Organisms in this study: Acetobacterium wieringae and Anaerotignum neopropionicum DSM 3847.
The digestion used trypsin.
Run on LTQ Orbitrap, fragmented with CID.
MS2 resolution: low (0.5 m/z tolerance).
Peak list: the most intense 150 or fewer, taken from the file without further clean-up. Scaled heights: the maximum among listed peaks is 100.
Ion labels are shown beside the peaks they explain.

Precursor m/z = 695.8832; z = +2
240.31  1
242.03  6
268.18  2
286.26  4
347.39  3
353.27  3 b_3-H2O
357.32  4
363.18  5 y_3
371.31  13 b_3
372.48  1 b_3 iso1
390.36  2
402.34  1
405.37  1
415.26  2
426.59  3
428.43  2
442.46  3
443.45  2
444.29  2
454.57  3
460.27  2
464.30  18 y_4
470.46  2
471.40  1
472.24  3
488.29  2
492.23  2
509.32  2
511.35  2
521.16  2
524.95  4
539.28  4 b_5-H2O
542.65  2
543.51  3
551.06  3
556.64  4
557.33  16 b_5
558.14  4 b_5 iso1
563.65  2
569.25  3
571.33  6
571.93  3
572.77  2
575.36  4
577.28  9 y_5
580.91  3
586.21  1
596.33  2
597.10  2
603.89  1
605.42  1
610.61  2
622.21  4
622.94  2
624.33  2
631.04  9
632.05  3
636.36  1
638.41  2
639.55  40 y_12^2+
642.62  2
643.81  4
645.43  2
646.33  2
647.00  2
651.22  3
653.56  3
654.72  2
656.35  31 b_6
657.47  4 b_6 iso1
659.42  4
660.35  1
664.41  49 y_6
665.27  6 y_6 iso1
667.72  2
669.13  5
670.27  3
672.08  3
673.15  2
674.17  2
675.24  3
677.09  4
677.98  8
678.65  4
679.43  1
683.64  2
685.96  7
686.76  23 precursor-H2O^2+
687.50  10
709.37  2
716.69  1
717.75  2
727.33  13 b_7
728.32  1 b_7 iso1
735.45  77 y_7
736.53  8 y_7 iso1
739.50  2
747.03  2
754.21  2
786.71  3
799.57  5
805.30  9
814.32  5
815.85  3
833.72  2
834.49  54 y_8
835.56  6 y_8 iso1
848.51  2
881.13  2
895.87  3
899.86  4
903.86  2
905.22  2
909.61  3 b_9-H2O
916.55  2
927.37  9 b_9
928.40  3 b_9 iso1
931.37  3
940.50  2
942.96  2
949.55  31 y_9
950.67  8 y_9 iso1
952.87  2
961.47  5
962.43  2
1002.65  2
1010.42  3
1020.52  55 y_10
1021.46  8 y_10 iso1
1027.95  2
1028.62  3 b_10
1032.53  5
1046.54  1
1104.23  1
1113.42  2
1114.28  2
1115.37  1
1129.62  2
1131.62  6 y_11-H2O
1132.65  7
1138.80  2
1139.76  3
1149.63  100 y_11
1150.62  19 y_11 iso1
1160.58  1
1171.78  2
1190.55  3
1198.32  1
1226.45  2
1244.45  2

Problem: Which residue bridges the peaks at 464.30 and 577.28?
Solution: The separation is 112.98, consistent with leucine or isoleucine (L/I) at residue mass 113.08.

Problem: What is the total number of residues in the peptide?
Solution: Residue count: 13.

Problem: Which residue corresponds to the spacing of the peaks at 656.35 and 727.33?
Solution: Gap of 70.98 observed, consistent with residue mass 71.04 for alanine (A).

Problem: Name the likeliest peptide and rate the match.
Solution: IKEADVASLTTSR 99%

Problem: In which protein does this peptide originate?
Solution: Acetyl-CoA decarbonylase/synthase complex subunit gamma (LNN31_14570, A0ABY6HCC1, Acetobacterium wieringae), residues 391 to 403; the same sequence is also encoded elsewhere (other genes: 1).

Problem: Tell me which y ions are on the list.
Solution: y3, y4, y5, y6, y7, y8, y9, y10, y11 and y12.